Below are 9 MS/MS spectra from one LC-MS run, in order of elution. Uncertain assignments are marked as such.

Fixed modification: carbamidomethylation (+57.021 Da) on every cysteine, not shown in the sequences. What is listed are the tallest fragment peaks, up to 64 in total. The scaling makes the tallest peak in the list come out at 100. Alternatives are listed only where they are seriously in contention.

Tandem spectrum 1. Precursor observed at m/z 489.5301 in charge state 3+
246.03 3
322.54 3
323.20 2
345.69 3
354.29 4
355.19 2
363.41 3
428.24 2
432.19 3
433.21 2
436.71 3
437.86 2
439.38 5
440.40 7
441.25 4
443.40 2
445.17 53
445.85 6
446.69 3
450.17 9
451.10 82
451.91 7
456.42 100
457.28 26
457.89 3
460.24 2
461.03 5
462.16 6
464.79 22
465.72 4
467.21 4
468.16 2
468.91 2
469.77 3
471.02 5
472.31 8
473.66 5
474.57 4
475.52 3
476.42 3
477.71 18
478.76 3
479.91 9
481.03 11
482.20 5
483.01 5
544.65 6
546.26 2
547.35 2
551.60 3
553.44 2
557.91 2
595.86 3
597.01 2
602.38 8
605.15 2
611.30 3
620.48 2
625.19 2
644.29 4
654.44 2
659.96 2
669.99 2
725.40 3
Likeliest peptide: QSHSESS(ph)PDGEVK [weak] / QSHSES(ph)SPDGEVK [very weak] / QS(ph)HSESSPDGEVK [very weak] / QSHS(ph)ESSPDGEVK [very weak]
Source protein: Serine/arginine repetitive matrix protein 2 (Srrm2, Q8BTI8); Protein positions: 845-857; Protein's organism: Mus musculus
Fragment annotation, assuming the first:
456.42 prec-H3PO4³⁺
450.17 y8²⁺
602.38 b11-H2O²⁺
644.29 y6
432.19 y4

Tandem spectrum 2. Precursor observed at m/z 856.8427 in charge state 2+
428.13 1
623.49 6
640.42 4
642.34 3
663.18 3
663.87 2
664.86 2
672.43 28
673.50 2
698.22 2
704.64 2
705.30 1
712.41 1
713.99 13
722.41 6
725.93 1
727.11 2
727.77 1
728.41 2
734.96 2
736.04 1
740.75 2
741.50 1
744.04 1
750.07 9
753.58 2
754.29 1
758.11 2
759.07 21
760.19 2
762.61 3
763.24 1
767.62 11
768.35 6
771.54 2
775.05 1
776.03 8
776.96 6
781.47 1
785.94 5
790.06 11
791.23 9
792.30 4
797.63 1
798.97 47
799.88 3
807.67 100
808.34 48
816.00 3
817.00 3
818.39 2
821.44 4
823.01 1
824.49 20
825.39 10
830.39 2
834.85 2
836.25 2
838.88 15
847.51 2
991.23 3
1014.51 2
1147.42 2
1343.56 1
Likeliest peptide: TST(ph)PVRS(ph)PGGSTMM(ox)K [moderate] / T(ph)STPVRS(ph)PGGSTM(ox)MK [very weak] / T(ph)STPVRS(ph)PGGSTMM(ox)K [very weak]
Source protein: Paralemmin-1 (Palm, Q9Z0P4); Protein positions: 151-165; Protein's organism: Mus musculus
Fragment annotation, assuming the first:
807.67 prec-H3PO4²⁺
672.43 y12²⁺
824.49 y8
713.99 y13-H3PO4²⁺
825.39 y8 isotope
623.49 y12-H3PO4²⁺
722.41 b6
991.23 y9

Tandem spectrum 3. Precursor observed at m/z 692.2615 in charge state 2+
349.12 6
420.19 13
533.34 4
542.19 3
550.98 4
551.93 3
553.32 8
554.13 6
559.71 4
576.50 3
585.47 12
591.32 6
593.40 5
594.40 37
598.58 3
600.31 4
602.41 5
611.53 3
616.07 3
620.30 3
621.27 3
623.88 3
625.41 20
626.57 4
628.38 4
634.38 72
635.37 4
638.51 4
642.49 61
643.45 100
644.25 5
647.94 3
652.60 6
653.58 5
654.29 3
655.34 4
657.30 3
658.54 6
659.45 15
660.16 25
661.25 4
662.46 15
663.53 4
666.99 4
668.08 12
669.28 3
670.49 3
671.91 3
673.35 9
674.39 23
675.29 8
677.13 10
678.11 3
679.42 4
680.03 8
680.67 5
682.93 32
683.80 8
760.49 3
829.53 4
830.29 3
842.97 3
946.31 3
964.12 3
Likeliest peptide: S(ph)PSSS(ph)TGSIASSR [very weak] / S(ph)PSSST(ph)GSIASSR [very weak] / S(ph)PSS(ph)STGSIASSR [very weak] / SPS(ph)SS(ph)TGSIASSR [very weak]
Fragment annotation, assuming the first:
643.45 prec-H3PO4²⁺
682.93 prec-H2O²⁺
660.16 y7-NH3
420.19 y4
677.13 y7
349.12 y3
661.25 y7-NH3 isotope
533.34 y5
620.30 y6
678.11 y7 isotope
946.31 b9-H2O
964.12 b9

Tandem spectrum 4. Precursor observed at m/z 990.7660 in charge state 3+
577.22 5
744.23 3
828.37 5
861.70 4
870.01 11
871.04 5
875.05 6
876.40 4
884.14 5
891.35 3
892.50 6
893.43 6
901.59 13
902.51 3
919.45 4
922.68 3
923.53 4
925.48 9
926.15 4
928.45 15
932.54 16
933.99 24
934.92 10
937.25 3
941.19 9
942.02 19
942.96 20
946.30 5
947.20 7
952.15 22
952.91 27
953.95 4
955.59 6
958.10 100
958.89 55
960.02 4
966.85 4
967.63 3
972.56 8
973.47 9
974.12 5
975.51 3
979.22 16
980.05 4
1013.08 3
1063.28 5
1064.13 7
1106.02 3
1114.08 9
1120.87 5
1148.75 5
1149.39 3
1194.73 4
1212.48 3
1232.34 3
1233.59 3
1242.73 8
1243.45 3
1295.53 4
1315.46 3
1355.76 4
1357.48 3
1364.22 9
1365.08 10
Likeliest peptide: AVSNDNEDTNGDGVHEITSRDS(ph)PVHPK [strong]
Modifications: phosphorylation on S22; Precursor error: -0.9 ppm; Bond coverage: 7 of 26; Source protein: Jouberin (Ahi1, Q8K3E5); Protein positions: 160-186; Protein's organism: Mus musculus; Order taken from the database: A1-D5, N6-T9, N10-D12, G13-D21, P23-V24, P26-K27
Fragment annotation:
958.10 prec-H3PO4³⁺
928.45 b9-H2O or y25-H2O³⁺
870.01 y15²⁺
1114.08 b21²⁺
1364.22 b25²⁺
1242.73 y22²⁺
1148.75 b22-H3PO4²⁺
946.30 b9
577.22 y5
1295.53 b24²⁺
744.23 y6
1013.08 y18²⁺
1232.34 b12

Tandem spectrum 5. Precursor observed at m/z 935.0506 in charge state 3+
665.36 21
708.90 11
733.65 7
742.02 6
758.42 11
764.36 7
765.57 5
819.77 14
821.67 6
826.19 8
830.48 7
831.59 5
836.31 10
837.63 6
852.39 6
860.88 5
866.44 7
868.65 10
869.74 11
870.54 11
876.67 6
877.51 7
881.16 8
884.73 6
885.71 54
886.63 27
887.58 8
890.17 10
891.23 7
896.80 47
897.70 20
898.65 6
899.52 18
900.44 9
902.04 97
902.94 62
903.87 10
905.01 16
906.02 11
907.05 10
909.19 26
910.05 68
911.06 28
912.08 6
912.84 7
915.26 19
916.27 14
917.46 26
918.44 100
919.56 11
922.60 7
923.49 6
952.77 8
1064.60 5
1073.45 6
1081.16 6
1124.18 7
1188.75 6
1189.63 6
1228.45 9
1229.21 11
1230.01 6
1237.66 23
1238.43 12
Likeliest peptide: SLEPESQQSSAENS(ph)PSDGESSQTWR [very weak] / SLEPESQQSSAENSPS(ph)DGESSQTWR [very weak] / SLEPESQQSSAENSPSDGES(ph)SQTWR [very weak] / SLEPESQQSSAENSPSDGESS(ph)QTWR [very weak]
Source protein: Protein HID1 (Hid1, Q8R1F6); Protein positions: 640-664; Protein's organism: Mus musculus
Fragment annotation, assuming the first:
918.44 b17-H2O²⁺
902.04 prec-H3PO4³⁺
1237.66 y22²⁺
899.52 b8
708.90 y12²⁺
869.74 b16²⁺
900.44 b8 isotope
830.48 y14²⁺
764.36 y6
1073.45 b10
1081.16 y19²⁺

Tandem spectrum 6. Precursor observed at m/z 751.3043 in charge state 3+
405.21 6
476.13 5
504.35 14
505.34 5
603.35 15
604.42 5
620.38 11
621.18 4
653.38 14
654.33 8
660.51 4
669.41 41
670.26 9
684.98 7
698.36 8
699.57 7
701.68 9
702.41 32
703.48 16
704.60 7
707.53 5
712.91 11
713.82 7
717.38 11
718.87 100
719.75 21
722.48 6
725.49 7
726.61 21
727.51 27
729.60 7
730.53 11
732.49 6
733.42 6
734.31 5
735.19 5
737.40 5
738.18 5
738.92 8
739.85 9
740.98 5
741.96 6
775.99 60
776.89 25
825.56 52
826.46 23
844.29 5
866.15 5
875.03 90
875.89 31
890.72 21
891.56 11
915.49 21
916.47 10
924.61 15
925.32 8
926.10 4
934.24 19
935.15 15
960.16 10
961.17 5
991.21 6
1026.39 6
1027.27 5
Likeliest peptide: FGEAVVVGRPGS(ph)GDGDS(ph)DQSR [weak] / FGEAVVVGRPGS(ph)GDGDSDQS(ph)R [very weak] / FGEAVVVGRPGSGDGDS(ph)DQS(ph)R [very weak]
Source protein: Voltage-dependent R-type calcium channel subunit alpha-1E (Cacna1e, Q61290); Protein positions: 4-24; Protein's organism: Mus musculus
Fragment annotation, assuming the first:
718.87 prec-H3PO4³⁺
875.03 y16²⁺
775.99 y14²⁺
825.56 y15²⁺ or b17-H3PO4²⁺
669.41 y12²⁺
702.41 b7
915.49 b9
703.48 b7 isotope
603.35 b6
924.61 y17²⁺
504.35 b5
960.16 y18²⁺
916.47 b9 isotope
698.36 y13-H3PO4²⁺
741.96 b16-H3PO4²⁺
405.21 b4
604.42 b6 isotope
844.29 y7

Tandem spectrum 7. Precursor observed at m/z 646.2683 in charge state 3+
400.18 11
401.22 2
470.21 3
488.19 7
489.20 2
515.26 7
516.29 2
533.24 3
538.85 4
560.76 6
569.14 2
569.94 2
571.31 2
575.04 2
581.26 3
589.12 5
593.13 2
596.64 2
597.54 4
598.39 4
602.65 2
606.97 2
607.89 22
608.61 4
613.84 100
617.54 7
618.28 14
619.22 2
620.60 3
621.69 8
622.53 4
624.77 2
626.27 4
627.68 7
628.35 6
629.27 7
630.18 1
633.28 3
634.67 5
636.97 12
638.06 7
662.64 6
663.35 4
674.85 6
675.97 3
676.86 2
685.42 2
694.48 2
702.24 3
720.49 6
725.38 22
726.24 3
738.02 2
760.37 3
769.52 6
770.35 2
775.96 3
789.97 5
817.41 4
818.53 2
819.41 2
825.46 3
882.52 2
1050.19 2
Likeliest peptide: SSLAETLDS(ph)T(ph)GSLDPQR [weak] / SSLAETLDS(ph)TGS(ph)LDPQR [very weak] / SSLAETLDST(ph)GS(ph)LDPQR [very weak]
Source protein: Solute carrier family 23 member 2 (Slc23a2, Q9EPR4); Protein positions: 70-86; Protein's organism: Mus musculus
Fragment annotation, assuming the first:
613.84 prec-H3PO4³⁺
725.38 y12²⁺
618.28 y10²⁺
400.18 y3
488.19 b5
515.26 y4
674.85 y11²⁺
628.35 y5
560.76 y9²⁺
789.97 y13²⁺
817.41 b8
702.24 b7
470.21 b5-H2O
825.46 y14²⁺
401.22 y3 isotope
516.29 y4 isotope
489.20 b5 isotope
818.53 b8 isotope

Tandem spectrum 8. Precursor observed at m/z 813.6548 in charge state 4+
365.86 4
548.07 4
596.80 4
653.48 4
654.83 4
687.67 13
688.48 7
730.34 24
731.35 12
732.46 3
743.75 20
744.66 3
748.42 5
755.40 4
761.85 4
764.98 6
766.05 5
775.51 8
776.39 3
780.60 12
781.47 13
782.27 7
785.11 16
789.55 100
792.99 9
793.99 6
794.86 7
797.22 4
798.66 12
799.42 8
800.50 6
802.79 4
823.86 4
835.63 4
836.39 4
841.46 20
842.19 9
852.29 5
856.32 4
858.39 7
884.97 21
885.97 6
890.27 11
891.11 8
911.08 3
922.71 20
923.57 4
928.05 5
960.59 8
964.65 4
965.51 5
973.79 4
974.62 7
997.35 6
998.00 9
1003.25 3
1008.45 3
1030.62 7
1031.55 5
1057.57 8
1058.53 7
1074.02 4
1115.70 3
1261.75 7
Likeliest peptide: MNQLLS(ph)RTPALS(ph)PQRPLTTQQPQSGTLK [weak] / MNQLLSRT(ph)PALS(ph)PQRPLTTQQPQSGTLK [weak]
Source protein: Synapsin-2 (Syn2, Q64332); Protein positions: 415-442; Protein's organism: Mus musculus
Fragment annotation, assuming the first:
789.55 prec-H3PO4⁴⁺
730.34 y7
884.97 y23³⁺
743.75 y20³⁺
922.71 y24³⁺
687.67 y18³⁺ or b12-H3PO4²⁺
731.35 y7 isotope
890.27 y16²⁺ or y24-H3PO4³⁺
842.19 y15²⁺
960.59 y25³⁺
858.39 y8
1030.62 y18²⁺
548.07 b10-H3PO4²⁺

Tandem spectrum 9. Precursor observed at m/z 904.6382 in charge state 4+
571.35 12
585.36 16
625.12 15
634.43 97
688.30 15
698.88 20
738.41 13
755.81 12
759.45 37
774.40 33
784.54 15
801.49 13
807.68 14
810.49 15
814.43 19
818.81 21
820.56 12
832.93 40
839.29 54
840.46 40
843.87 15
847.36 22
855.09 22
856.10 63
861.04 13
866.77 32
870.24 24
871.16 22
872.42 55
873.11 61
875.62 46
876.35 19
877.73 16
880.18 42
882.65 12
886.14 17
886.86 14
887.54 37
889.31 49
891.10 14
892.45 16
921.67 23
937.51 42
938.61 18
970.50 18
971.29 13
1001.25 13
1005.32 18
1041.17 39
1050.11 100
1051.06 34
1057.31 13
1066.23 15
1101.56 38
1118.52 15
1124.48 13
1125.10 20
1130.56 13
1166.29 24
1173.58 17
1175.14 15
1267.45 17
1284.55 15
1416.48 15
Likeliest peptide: LIPLDEECAMDETPYVETLEPGGSGGS(ph)PDGAGGSK [weak] / LIPLDEECAMDETPYVETLEPGGS(ph)GGSPDGAGGSK [very weak]
Source protein: Serine/threonine-protein phosphatase 1 regulatory subunit 10 (Ppp1r10, Q80W00); Protein positions: 519-553; Protein's organism: Mus musculus
Fragment annotation, assuming the first:
1050.11 y22²⁺
634.43 y15²⁺
880.18 prec-H3PO4⁴⁺
1101.56 b19-H2O²⁺
870.24 y19²⁺
698.88 y16²⁺
814.43 y10-H3PO4
970.50 b8
1173.58 y25-H3PO4²⁺
1267.45 y15
1175.14 b20²⁺
810.49 b7
1416.48 b12
688.30 y8
1001.25 y22-H3PO4²⁺ or y21²⁺
755.81 y17²⁺

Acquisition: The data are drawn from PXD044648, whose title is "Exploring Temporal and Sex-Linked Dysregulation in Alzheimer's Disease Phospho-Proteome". organism=Mus musculus. Sample conditions: material: hippocampus; time: 9 months of age; extract: TiO2-enriched phosphopeptides. The protease used was trypsin. Data were collected with CID fragmentation on LTQ Orbitrap Elite. Expect fragment mass errors of up to 0.5 m/z.